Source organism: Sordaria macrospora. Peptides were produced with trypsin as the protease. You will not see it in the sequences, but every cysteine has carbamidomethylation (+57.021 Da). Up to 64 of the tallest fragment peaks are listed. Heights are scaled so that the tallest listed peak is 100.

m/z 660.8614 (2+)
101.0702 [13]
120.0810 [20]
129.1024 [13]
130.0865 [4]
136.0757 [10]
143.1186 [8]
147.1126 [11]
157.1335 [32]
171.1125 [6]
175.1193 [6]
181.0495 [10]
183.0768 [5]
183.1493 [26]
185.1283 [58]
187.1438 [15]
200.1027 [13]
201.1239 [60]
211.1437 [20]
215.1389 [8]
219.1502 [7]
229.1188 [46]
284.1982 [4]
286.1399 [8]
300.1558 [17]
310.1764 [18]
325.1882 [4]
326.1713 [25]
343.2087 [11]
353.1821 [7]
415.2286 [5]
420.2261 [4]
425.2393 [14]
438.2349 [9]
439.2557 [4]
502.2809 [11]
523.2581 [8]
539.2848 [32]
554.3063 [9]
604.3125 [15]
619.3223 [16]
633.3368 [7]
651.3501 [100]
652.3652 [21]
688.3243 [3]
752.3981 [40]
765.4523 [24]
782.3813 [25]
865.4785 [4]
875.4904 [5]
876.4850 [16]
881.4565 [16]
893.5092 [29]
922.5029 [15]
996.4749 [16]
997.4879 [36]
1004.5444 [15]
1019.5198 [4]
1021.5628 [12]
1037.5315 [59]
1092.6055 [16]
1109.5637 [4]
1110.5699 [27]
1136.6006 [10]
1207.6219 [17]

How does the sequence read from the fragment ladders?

The precursor has m/z 660.8614 and charge 2+, which gives a neutral mass of 1319.708 Da.

y ions in order from the C-terminus, measured from water plus a proton (19.018):
y1 147.1126: +128.0948 = K
y2 310.1764: +163.0638 = Y
y3 438.2349: +128.0585 = Q
y4 539.2848: +101.0499 = T
y5 652.3652: +113.0804 = L/I
y6 765.4523: +113.0871 = L/I
y7 893.5092: +128.0569 = Q
y8 1021.5628: +128.0536 = Q
y9 1092.6055: +71.0427 = A
What remains between the final y ion and the whole peptide (MH+)? 228.11 = a gap consistent with D + L/I, or E + V, or M + P

Reading from the N-terminal end, the b series starts at a proton (1.007):
b2 229.1188: +228.1115 = a gap consistent with D + L/I, or E + V, or M + P
b3 300.1558: +71.0370 = A

Reading, N- to C-terminus: [gap 228.1115]AQQLLTQYK (unresolved stretches are given as masses). L stands for leucine or isoleucine, which have the same mass.

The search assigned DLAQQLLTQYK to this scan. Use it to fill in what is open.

Gap 228.1115 -> DL (228.111)
Its calculated mass is 1319.709 Da, and the precursor gives 1319.708.

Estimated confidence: 99%
Labelled peaks:
651.3501 b6-H2O
201.1239 a2
185.1283 int. LA
229.1188 b2
539.2848 y4
157.1335 int. LA-CO
893.5092 y7
765.4523 y6
652.3652 y5
310.1764 y2
300.1558 b3
1092.6055 y9
876.4850 y7-NH3
187.1438 int. LT-CO
1004.5444 y8-NH3
101.0702 immonium Q
200.1027 int. AQ
129.1024 y1-H2O
1021.5628 y8
502.2809 y8-H2O++
147.1126 y1
136.0757 immonium Y
438.2349 y3
215.1389 int. LT
875.4904 y7-H2O
420.2261 y3-H2O
130.0865 y1-NH3
865.4785 b8-H2O
Another precursor seems to contribute: IPLDVYFEPAR, charge 2, m/z 660.35; its peaks: y1 175.1193, b2 211.1437, y3 343.2087, b4 439.2557, y5 619.3223, y6 782.3813, y7 881.4565, y8 996.4749, y9 1109.5637